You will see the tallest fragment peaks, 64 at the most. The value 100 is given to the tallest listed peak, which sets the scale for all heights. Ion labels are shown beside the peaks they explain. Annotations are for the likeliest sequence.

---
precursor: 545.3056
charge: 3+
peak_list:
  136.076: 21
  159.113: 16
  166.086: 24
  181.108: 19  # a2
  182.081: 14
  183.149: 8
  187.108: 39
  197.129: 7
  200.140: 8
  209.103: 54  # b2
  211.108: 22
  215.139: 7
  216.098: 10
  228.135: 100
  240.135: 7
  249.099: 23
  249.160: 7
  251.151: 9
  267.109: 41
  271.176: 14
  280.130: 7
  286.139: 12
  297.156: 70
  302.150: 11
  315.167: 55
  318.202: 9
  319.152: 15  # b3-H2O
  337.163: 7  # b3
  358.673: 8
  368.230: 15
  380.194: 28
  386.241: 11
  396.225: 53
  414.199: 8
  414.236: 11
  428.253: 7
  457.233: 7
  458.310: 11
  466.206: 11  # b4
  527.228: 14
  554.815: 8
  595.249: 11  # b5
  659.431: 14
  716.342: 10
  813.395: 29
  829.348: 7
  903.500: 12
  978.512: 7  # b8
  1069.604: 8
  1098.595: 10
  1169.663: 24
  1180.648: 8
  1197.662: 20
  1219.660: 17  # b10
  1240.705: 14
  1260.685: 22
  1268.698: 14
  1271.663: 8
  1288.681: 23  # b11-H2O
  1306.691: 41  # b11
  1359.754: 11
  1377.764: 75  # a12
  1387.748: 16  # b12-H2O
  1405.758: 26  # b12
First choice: HAQEEVKRIQSVPL - 0.99
Mods: none | Theoretical neutral mass: 1632.8948 Da | Mass error: +0.1 ppm | Cleavages seen: 8 of 13 | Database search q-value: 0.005 | Taxon: Caenorhabditis elegans | Neutral mass: 1632.895 Da | Residues the ladder does not order: H1-A2, V6-R8, I9-Q10, P13-L14

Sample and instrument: Taxonomy: Caenorhabditis elegans. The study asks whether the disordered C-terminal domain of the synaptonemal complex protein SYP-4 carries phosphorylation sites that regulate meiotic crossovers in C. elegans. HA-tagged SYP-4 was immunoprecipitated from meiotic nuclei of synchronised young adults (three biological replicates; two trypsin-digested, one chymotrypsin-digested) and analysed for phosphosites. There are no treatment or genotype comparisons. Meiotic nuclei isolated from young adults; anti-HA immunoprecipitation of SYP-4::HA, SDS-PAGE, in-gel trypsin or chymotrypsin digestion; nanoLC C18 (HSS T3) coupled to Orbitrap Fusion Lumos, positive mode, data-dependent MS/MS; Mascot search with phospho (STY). The sample: strain: syp-4::ha(ie29); gfp::cosa-1(meIs8); genotype: HA-tagged SYP-4, GFP-tagged COSA-1; material: meiotic nuclei from germline; time: young adult (48 hours after L1); medium: peptone-enriched nematode growth medium with E. coli OP50; treatment: bait: anti-HA antibody (SYP-4::HA); extract: anti-HA immunoprecipitation, in-gel digestion. Peptides were produced with chymotrypsin as the protease.